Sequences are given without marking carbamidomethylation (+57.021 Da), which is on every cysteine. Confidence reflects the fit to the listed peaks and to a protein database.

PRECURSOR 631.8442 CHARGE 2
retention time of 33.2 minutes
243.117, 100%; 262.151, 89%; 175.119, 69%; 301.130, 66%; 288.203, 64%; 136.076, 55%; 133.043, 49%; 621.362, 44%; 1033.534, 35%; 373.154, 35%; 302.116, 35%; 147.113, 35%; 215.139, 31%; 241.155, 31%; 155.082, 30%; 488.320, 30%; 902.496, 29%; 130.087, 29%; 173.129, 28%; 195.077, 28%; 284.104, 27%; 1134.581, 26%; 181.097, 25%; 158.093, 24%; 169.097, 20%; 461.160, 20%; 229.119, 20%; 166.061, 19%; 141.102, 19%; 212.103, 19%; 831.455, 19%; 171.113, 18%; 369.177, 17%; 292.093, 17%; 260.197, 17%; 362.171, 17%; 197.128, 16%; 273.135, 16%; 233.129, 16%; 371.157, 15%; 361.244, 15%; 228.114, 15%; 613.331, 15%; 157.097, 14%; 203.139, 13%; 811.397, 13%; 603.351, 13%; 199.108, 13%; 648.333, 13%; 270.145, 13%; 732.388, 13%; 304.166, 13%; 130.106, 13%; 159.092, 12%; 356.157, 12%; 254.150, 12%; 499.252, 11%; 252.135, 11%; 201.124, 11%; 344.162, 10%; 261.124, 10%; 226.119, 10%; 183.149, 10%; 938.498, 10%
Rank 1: KTMAVEDIISR
Conf.: 0.99
Also possible: -
Molecular formula: C53H95N15O18S; Mass error: +3.0 ppm; Backbone bonds with an ion: 9 of 10; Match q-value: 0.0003; Neutral mass: 1261.674 Da
Marked peaks:
158.09  y1-17
175.12  y1
262.15  y2
344.16  b3-17
488.32  y4
603.35  y5
732.39  y6
831.46  y7
902.50  y8
1033.53  y9
1134.58  y10

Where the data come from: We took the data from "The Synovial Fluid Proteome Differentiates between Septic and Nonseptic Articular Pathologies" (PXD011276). This sample is of Equus caballus origin. Recorded for this sample: material: synovial fluid; health: healthy; collection: post mortem, abattoir; extract: ProteoMiner low-abundance protein enrichment, on-bead tryptic digest. Digested with trypsin. MS instrument: Q Exactive.